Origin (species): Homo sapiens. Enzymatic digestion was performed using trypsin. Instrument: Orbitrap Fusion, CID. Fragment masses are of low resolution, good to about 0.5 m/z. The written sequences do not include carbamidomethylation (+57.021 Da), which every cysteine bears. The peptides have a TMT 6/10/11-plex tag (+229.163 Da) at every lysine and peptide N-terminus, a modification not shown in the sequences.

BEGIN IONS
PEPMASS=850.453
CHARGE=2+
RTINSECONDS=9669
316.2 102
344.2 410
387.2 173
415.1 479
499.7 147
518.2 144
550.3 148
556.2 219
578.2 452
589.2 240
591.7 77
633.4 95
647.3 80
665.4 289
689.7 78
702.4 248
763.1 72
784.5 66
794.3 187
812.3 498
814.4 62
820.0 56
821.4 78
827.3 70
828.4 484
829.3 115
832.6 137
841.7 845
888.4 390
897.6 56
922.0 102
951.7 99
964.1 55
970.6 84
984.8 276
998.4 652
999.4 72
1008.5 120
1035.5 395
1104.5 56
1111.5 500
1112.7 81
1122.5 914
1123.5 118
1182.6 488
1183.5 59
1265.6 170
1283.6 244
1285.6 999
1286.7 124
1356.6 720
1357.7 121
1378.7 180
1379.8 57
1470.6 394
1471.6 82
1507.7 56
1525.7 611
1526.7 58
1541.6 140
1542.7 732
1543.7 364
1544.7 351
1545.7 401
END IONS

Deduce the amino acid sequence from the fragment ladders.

The precursor appears at m/z 850.453 with charge 2+; its neutral mass is 1698.891 Da.

y ladder, starting at 19.018 for water plus a proton, read from the C-terminus:
y(n) 518.2: +499.2 = an unresolved gap
y(n) 589.2: +71.0 = A
y(n) 702.4: +113.2 = L/I
y(n) 888.4: +186.0 = W
y(n) 1035.5: +147.1 = F
y(n) 1122.5: +87.0 = S
y(n) 1285.6: +163.1 = Y
y(n) 1356.6: +71.0 = A
Difference between MH+ and the last y ion: 343.3 = N with the terminal +229.16

The b ions, taken from the N-terminus, build up from a proton (1.007):
b1 344.2: +343.2 = N with the terminal +229.16
b2 415.1: +70.9 = A
b3 578.2: +163.1 = Y
b4 665.4: +87.2 = S
b5 812.3: +146.9 = F
b6 998.4: +186.1 = W
b7 1111.5: +113.1 = L/I
b8 1182.6: +71.1 = A
b9 1283.6: +101.0 = T
b11 1525.7: +242.1 = perhaps E + L/I, or N + Q (order unknown)
Step from the last b ion to MH+ less water: 156.2 = R

From these steps alone: NAYSFWLAT[242.1 Da]R. L is written for L/I.

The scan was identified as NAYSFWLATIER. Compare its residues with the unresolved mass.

242.1 Da is IE, whose residues add up to 242.127.
Whole peptide: calculated 1698.893 Da, measured 1698.891.

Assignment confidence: confident
Peak assignments: 316.2 (a1), 344.2 (b1), 387.2 (a2), 415.1 (b2), 518.2 (y4), 550.3 (a3), 578.2 (b3), 589.2 (y5), 647.3 (b4-18), 665.4 (b4), 702.4 (y6), 784.5 (a5), 794.3 (b5-18), 812.3 (b5), 841.7 (parent-18^2), 888.4 (y7), 998.4 (b6), 999.4 (b6 iso1), 1035.5 (y8), 1104.5 (y9-18), 1111.5 (b7), 1112.7 (b7 iso1), 1122.5 (y9), 1123.5 (y9 iso1), 1182.6 (b8), 1183.5 (b8 iso1), 1265.6 (b9-18), 1283.6 (b9), 1285.6 (y10), 1286.7 (y10 iso1), 1356.6 (y11), 1357.7 (y11 iso1), 1378.7 (b10-18), 1507.7 (b11-18), 1525.7 (b11), 1526.7 (b11 iso1)